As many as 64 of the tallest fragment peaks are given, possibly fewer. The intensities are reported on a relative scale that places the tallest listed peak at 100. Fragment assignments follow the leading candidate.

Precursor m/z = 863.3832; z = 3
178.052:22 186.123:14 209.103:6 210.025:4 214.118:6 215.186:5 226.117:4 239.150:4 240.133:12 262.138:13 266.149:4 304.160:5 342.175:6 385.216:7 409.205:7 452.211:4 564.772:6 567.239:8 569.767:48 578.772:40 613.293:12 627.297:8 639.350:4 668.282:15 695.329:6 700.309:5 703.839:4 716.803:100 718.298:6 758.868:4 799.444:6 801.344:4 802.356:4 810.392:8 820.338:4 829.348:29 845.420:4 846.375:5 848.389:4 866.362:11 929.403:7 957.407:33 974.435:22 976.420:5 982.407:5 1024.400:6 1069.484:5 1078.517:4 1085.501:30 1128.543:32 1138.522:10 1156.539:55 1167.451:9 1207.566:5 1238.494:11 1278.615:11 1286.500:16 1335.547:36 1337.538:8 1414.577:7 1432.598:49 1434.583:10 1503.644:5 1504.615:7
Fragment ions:
- int. PAG, 226.117
- b2-NH3, 239.150
- y2, 262.138
- int. APP, 266.149
- b3, 385.216
- y3, 409.205
- int. PPAGE, 452.211
- int. PPAGED, 567.239
- b9-H2O++, 569.767
- b9++, 578.772
- b10++, 627.297
- y11++, 668.282
- b5, 700.309
- y12++, 716.803
- b6, 829.348
- y6, 866.362
- b7, 957.407
- b8, 1085.501
- a9, 1128.543
- b9-H2O, 1138.522
- b9, 1156.539
- y9, 1167.451
- y10, 1238.494
- y11, 1335.547
- y12-H2O, 1414.577
- y12, 1432.598
- y13, 1503.644
Best hit: RVEC(+125.05)SEQKAPPAGEDTC(+125.05)QFDK
Reliability: firm, 99%
Other contenders: none
Modified residues: N-ethylmaleimide on C4 and N-ethylmaleimide on C17
Calculated mass: 2587.1319 Da
Precursor mass error: -1.6 ppm
Explained intensity: 68%
Cleavages seen: 12 of 20
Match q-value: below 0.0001
Taxon: Rattus norvegicus
Precursor neutral mass: 2587.128 Da
Order not fixed by the main ion series: R1-E3, C4-S5, G13-D15, T16-Q18, D20-K21

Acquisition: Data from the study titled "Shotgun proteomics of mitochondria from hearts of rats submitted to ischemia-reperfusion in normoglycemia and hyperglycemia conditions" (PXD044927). This one is from Rattus norvegicus. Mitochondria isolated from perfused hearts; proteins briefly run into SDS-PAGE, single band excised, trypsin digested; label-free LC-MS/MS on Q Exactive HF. Sample conditions: material: cardiac mitochondria; treatment: ex vivo ischemia-reperfusion; medium: hyperglycemic Krebs-Henseleit buffer. Cleavage enzyme: trypsin. Run on Q Exactive HF.